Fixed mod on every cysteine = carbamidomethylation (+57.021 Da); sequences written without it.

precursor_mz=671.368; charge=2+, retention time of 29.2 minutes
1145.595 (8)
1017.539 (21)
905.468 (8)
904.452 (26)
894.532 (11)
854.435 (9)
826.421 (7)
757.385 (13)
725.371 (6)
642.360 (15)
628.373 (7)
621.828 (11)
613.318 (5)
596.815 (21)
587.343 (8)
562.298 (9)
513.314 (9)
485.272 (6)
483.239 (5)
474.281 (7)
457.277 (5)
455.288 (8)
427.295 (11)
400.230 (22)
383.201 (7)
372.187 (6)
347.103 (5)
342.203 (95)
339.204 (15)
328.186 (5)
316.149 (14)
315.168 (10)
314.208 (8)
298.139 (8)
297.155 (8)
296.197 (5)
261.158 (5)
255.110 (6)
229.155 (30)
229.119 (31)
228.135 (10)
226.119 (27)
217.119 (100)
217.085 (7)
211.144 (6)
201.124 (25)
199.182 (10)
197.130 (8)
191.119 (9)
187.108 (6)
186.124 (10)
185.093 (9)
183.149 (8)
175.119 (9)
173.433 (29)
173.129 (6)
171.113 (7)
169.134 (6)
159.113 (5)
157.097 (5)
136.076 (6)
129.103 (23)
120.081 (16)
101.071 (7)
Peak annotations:
m/z 175.119: y1 +R
m/z 400.230: y3 +PQ
m/z 513.314: y4 +I
m/z 642.360: y5 +E
m/z 757.385: y6 +D
m/z 904.452: y7 +F
m/z 1017.539: y8 +L
m/z 1145.595: y9 +Q
m/z 621.828: y10^2 +P
m/z 197.130: b2 +VP
m/z 383.201: y3-17
m/z 613.318: y10-17^2
m/z 169.134: a2
m/z 339.204: internal-PQL
m/z 101.071: immonium Q
m/z 120.081: immonium F
Candidates:
1. VPQLFDEIPQR (90%)
Modifications: none; Molecular formula: C61H96N16O18; Calculated monoisotopic mass: 1340.7089 Da; Bond coverage: 9 of 10; Precursor neutral mass: 1340.721 Da; Residues the ladder does not order: P9-Q10

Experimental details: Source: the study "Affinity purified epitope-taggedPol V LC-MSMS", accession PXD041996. Taxon: Arabidopsis thaliana. The sample: strain: T87 cell line; material: cultured cells; genotype: stably expressing 3xFLAG-10xHis-NRPE1 and GFP; extract: anti-FLAG affinity purified Pol V complex; medium: JPL3 medium. The protein sample was treated with trypsin for digestion. Fragmentation was carried out by HCD, with Q Exactive as the instrument.